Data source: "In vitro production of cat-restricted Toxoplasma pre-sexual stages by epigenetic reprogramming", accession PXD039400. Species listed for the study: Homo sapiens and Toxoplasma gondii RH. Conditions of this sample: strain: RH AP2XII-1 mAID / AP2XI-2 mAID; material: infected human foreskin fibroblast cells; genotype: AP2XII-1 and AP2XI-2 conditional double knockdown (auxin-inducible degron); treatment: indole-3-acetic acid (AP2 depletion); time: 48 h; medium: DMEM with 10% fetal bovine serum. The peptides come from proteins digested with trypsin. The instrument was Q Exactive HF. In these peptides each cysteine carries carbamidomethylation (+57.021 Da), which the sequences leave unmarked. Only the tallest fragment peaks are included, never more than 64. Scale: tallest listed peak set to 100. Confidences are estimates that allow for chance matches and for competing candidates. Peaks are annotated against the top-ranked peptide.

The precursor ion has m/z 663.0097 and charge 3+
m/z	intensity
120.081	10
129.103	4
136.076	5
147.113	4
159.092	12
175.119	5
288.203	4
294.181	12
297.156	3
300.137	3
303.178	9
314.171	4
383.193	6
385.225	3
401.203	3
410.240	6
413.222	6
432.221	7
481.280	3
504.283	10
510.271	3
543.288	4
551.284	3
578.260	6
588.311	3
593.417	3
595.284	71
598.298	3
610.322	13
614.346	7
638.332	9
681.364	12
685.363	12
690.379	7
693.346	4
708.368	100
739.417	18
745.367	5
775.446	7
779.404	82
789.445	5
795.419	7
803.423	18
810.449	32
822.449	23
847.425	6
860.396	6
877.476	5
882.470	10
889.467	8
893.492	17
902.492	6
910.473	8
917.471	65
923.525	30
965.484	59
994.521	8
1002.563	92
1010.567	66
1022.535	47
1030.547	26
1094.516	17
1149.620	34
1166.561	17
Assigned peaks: 175.119 is y1; 303.178 is y2; 432.221 is y3; 595.284 is y4; 708.368 is y5; 779.404 is y6; 965.484 is y7; 413.222 is b4; 510.271 is b5; 638.332 is b6; 822.449 is b8; 893.492 is b9; 1022.535 is b10; 578.260 is y4-NH3; 385.225 is a4; 297.156 is internal-APQ; 300.137 is internal-PMA; 314.171 is internal-LAE; 410.240 is internal-PQAL; 481.280 is internal-PQALA; 610.322 is internal-PQALAE; 136.076 is imm(Y); 159.092 is imm(W)
Rank 1: LPMAPQALAEWAIYEQR - 99%
Modifications: none | Chemical formula: C91H139N23O25S | Calculated mass: 1986.0033 Da | Precursor mass error: +2.0 ppm | Explained intensity: 45% | Bonds covered: 12 of 16 | Protein match: Guanylate binding protein, putative (BN1205_106310, B6KR20) | Position in protein: 774-790 | Order not fixed by the main ion series: L1-A4, A7-L8